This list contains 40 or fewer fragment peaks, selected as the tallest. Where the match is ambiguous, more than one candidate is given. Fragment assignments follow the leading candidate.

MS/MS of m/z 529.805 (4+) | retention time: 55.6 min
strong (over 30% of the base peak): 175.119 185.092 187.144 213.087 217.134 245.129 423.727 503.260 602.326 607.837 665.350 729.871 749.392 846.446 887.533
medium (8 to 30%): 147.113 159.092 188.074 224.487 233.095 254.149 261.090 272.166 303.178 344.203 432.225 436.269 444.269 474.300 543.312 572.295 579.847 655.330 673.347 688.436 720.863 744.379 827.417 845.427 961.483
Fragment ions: y_1 = 147.113, y_4 = 474.300, y_6 = 688.436, y_8 = 887.533, y_8²⁺ = 444.269, y_11²⁺ = 579.847, b_4 = 572.295, b_5 = 673.347, b_6 = 744.379, b_7 = 845.427, b_5-H2O = 655.330, b_7-H2O = 827.417, imm W = 159.092
First choice: QRTWTATLGTIAQTLKQAK 0.99
Theoretical neutral mass: 2115.1800 Da; Intensity explained: 17%; Residues the ladder does not order: Q1-W4, G9-I11, A12-Q13, T14-L15, K16-A18

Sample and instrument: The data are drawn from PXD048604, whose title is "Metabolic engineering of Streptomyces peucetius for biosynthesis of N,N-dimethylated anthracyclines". The sample was obtained from Streptomyces peucetius subsp. caesius. Enzyme used for proteolysis: trypsin. Fragmentation: HCD; instrument: Q Exactive HF.